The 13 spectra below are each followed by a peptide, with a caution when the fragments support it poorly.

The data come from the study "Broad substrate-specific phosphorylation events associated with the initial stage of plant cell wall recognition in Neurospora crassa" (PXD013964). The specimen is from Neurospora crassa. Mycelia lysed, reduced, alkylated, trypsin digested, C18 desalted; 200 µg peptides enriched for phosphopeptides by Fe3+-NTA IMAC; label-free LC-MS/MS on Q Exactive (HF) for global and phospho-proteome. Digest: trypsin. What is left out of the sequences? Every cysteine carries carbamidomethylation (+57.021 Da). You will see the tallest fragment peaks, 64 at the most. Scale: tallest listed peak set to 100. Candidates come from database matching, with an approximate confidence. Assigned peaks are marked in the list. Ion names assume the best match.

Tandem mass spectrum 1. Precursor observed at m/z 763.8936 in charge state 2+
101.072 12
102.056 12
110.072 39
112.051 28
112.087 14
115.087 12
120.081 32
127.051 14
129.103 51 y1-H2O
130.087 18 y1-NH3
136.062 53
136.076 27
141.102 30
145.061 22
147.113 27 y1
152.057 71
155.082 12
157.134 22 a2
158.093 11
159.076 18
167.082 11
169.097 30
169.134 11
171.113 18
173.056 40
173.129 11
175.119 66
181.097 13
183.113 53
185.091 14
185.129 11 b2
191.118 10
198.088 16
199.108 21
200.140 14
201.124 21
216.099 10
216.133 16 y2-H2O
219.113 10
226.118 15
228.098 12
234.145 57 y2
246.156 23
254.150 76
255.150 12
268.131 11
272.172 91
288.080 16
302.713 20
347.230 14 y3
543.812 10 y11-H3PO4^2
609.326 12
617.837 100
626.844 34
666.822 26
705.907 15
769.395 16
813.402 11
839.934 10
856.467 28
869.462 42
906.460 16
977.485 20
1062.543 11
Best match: ALGTS[+79.9663]PSKATSVISK, fair or ALGT[+79.9663]SPSKATSVISK, speculative or ALGTSPS[+79.9663]KATSVISK, speculative
The doubt is over which residue is modified.
Protein's organism: Neurospora crassa

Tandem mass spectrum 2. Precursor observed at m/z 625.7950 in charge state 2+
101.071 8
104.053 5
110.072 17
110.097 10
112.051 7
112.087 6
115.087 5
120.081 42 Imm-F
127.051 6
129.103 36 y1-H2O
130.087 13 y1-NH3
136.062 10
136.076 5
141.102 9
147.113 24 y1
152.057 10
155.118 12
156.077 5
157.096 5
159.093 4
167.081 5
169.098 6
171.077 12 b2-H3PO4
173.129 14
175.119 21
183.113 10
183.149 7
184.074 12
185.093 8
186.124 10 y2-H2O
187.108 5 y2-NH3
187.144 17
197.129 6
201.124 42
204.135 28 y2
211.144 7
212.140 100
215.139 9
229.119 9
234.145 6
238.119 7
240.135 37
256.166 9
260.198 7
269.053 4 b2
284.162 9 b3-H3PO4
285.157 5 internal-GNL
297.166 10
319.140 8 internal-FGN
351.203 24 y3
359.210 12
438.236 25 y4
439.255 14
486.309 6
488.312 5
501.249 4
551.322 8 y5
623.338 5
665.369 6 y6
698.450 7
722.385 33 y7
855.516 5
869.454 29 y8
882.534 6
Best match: TS[+79.9663]LFGNLSFGK, good or T[+79.9663]SLFGNLSFGK, speculative
The doubt is over which residue is modified.
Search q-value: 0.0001 | Protein's organism: Neurospora crassa | Stretches of unproven order: T1-S2

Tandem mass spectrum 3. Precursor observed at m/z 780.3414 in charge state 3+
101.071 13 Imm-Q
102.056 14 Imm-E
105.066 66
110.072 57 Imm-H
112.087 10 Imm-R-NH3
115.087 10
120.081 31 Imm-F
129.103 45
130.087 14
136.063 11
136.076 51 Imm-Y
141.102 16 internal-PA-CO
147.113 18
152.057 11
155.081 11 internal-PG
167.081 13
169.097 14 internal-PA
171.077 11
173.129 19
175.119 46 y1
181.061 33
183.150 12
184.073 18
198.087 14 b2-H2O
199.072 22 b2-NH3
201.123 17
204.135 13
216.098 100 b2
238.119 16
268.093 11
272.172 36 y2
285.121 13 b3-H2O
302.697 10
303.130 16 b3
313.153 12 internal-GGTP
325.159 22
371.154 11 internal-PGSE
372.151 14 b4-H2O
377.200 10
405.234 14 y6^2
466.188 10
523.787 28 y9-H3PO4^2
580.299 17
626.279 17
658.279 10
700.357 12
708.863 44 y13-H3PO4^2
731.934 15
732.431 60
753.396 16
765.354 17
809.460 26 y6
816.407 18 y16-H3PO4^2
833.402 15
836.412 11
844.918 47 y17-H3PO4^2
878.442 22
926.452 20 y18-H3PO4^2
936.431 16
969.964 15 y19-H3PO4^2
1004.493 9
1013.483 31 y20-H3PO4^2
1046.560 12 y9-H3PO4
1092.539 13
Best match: SQSSYGGGTPGSEPAS[+79.9663]PHFRPR, good
Protein's organism: Neurospora crassa | Stretches of unproven order: S1-Q2, S4-S16, P17-R20

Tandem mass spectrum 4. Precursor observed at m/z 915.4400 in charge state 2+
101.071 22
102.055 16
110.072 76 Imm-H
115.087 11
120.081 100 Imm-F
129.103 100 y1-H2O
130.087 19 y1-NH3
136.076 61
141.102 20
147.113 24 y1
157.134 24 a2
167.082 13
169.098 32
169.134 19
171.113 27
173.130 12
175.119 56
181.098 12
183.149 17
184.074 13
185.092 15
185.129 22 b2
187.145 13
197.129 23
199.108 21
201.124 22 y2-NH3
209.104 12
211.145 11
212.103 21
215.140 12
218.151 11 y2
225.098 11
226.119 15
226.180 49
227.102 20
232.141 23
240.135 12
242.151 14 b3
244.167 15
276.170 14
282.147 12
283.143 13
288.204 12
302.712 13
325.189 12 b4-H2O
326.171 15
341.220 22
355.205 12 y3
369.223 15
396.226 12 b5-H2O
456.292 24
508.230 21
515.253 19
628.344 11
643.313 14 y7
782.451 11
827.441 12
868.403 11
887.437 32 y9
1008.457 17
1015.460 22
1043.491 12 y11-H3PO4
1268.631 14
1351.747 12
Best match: ALGTAFKSS[+79.9663]PFGGSSHAK, tentative or ALGTAFKS[+79.9663]SPFGGSSHAK, tentative
The doubt is over which residue is modified.
Protein's organism: Neurospora crassa

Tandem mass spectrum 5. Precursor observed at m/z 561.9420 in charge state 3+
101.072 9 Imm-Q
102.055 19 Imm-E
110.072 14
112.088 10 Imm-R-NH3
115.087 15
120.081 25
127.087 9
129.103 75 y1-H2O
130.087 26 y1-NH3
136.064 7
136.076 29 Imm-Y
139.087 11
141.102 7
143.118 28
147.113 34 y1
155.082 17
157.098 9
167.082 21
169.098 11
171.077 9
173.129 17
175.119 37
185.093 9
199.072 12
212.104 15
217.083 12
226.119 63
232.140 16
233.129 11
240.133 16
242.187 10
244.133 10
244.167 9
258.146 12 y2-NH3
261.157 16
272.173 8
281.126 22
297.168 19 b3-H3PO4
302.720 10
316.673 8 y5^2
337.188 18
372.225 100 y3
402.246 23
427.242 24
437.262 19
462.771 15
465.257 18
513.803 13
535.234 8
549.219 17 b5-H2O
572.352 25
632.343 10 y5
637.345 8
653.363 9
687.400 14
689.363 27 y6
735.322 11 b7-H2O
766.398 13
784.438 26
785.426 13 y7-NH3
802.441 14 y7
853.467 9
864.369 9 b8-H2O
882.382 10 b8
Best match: ARS[+79.9663]ATVSELGPYPQK, fair or ARSAT[+79.9663]VSELGPYPQK, speculative
The doubt is over which residue is modified.
Protein's organism: Neurospora crassa

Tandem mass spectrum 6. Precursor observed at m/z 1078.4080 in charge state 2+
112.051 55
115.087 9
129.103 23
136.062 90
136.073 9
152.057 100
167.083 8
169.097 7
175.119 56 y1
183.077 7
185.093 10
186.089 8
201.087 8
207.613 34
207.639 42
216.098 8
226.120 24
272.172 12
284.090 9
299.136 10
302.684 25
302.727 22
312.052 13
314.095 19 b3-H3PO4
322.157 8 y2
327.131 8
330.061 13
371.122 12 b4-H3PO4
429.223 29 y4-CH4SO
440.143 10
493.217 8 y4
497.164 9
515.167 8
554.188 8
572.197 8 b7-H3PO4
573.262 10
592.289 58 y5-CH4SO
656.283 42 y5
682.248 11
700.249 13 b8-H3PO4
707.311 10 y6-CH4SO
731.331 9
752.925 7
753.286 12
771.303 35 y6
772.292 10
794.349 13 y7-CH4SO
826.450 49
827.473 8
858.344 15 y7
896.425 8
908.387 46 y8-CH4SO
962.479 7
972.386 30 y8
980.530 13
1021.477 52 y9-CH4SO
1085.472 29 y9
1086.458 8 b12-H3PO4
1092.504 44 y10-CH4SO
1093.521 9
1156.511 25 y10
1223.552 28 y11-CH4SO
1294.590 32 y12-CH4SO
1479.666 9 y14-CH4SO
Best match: S[+79.9663]EDGSGGQAMALNSDYGNM[+15.9949]R, good or SEDGS[+79.9663]GGQAMALNSDYGNM[+15.9949]R, speculative
The doubt is over which residue is modified.
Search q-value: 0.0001 | Protein's organism: Neurospora crassa | Stretches of unproven order: S1-M10, G17-N18

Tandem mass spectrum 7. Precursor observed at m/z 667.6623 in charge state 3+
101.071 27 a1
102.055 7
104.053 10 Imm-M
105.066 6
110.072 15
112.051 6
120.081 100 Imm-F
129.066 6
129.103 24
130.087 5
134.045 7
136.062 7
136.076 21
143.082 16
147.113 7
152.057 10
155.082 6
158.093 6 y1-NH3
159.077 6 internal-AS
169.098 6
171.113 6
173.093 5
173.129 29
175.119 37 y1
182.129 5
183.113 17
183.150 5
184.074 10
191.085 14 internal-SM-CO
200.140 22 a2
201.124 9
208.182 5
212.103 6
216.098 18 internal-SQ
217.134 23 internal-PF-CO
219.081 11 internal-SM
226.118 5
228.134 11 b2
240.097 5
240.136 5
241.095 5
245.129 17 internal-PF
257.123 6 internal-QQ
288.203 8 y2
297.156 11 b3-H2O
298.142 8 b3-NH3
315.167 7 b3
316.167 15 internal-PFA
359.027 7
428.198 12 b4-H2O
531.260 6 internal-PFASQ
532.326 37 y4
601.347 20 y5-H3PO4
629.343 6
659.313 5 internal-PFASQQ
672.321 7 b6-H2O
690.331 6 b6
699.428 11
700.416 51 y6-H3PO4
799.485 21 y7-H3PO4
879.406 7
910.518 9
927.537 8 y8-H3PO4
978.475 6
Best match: QVSMPFASQQVVS[+79.9663]PFLR, firm
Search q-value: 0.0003 | Protein's organism: Neurospora crassa | Stretches of unproven order: Q1-V2, M4-F6, A7-S13, P14-F15

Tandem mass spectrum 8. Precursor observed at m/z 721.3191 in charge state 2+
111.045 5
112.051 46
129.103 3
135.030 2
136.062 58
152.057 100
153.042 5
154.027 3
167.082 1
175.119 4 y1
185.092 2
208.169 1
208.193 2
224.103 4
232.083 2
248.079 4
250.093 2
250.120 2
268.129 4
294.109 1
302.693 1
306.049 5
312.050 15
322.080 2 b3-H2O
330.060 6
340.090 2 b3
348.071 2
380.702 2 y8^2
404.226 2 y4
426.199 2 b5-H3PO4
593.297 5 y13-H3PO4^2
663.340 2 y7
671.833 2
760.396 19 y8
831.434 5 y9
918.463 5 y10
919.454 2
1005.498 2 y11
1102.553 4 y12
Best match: AST[+79.9663]PSSAPTASSAAR, good
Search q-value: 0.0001 | Protein's organism: Neurospora crassa | Stretches of unproven order: A1-T3, T9-S11, S12-A14

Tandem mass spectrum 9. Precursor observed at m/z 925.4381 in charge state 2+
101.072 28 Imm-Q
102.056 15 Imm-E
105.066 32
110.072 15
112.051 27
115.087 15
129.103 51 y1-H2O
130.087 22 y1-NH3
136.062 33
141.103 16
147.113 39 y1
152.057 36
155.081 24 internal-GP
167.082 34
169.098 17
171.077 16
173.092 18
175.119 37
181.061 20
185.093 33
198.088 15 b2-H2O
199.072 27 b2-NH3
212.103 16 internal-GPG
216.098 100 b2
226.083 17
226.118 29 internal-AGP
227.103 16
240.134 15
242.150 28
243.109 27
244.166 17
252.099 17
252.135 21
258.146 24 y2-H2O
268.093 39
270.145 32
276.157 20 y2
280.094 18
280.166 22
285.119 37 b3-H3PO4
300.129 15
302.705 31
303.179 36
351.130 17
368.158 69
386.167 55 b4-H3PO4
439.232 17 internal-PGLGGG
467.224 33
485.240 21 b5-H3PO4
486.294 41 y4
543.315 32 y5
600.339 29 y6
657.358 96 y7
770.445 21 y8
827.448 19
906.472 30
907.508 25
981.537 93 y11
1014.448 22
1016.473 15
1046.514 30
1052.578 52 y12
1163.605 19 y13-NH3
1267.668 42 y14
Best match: SQS[+79.9663]TVSQAGPGLGGGPLEK, good or SQST[+79.9663]VSQAGPGLGGGPLEK, speculative
The doubt is over which residue is modified.
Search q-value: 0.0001 | Protein's organism: Neurospora crassa | Stretches of unproven order: S1-Q2, S3-V5, S6-Q7, G9-G11, P16-L17

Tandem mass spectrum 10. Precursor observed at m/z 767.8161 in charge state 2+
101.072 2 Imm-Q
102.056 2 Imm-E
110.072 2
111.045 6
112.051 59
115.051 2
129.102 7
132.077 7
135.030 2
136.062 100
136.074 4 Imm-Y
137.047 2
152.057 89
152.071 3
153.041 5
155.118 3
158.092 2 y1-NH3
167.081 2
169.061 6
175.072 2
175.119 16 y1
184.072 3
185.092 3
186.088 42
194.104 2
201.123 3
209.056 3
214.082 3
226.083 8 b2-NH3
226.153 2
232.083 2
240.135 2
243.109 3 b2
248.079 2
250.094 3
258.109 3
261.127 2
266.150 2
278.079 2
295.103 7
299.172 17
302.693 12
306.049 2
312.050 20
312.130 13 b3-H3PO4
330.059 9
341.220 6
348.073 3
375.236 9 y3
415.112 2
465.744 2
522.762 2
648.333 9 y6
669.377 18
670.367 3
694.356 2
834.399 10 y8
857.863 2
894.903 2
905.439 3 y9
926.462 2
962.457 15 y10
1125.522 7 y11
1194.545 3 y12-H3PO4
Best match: NQS[+79.9663]YGAGEGTDTVR, good
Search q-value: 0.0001 | Protein's organism: Neurospora crassa | Stretches of unproven order: N1-Q2, G7-E8, G9-D11, T12-V13

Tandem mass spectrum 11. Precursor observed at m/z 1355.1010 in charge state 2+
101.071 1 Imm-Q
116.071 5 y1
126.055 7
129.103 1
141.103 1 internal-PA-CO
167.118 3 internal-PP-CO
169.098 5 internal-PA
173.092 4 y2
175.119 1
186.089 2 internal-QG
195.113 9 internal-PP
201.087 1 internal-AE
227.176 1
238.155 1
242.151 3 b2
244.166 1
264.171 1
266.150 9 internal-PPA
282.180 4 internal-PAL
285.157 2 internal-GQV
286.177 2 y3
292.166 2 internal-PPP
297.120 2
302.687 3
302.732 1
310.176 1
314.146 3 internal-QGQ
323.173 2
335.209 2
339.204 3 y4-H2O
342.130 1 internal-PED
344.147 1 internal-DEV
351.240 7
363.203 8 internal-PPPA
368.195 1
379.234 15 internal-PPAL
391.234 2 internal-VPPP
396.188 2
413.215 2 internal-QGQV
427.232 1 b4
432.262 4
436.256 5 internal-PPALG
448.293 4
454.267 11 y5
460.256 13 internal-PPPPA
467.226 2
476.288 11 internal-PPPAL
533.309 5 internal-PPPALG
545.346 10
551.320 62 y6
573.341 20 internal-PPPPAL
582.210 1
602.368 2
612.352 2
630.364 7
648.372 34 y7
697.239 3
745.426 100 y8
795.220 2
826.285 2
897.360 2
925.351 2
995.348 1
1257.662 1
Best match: IQGQVAEES[+79.9663]PEDSGNDEVPPPPALGP, tentative or IQGQVAEESPEDS[+79.9663]GNDEVPPPPALGP, tentative
The doubt is over which residue is modified.
Protein's organism: Neurospora crassa

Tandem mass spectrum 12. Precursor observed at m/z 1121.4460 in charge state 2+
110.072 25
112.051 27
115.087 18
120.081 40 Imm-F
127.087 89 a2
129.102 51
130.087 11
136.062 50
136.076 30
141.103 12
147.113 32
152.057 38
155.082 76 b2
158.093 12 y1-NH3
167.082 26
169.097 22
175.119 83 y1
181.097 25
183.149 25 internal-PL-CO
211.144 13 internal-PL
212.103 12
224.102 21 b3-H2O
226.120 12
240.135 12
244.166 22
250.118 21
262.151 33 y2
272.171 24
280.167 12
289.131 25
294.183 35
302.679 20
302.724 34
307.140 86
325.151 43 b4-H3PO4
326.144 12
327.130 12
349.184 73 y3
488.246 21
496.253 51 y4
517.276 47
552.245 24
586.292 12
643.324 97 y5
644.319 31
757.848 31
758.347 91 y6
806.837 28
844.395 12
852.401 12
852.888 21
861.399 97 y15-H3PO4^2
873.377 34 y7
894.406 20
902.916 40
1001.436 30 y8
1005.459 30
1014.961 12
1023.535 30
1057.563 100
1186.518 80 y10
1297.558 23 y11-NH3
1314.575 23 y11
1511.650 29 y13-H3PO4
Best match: GPST[+79.9663]PLS[+79.9663]QQGQQDDFFSSR, tentative or GPS[+79.9663]TPLS[+79.9663]QQGQQDDFFSSR, tentative
The doubt is over which residue is modified.
Protein's organism: Neurospora crassa

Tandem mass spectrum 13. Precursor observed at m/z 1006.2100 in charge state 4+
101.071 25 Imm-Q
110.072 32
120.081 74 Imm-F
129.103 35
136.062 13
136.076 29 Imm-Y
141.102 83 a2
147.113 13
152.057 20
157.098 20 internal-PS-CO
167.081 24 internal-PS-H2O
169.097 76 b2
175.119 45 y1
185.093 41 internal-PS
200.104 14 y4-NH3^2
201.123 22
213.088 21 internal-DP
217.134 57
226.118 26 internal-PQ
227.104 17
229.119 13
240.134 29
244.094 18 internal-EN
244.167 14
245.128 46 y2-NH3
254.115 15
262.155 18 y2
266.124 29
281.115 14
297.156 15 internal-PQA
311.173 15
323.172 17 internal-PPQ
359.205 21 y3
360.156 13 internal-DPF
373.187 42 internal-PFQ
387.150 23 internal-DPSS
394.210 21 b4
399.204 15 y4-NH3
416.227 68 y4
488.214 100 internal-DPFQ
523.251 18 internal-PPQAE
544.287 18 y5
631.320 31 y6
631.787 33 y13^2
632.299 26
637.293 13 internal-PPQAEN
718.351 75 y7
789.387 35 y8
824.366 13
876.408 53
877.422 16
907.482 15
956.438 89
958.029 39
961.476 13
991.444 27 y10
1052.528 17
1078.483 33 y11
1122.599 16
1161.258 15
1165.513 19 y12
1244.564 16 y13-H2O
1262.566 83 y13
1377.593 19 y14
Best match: APPQAENPRPT[+79.9663]LVAGNSYLTDPFQDPSSDSASSQGPSR, tentative or APPQAENPRPTLVAGNS[+79.9663]YLTDPFQDPSSDSASSQGPSR, speculative or APPQAENPRPTLVAGNSYLT[+79.9663]DPFQDPSSDSASSQGPSR, speculative
The doubt is over which residue is modified.
Protein's organism: Neurospora crassa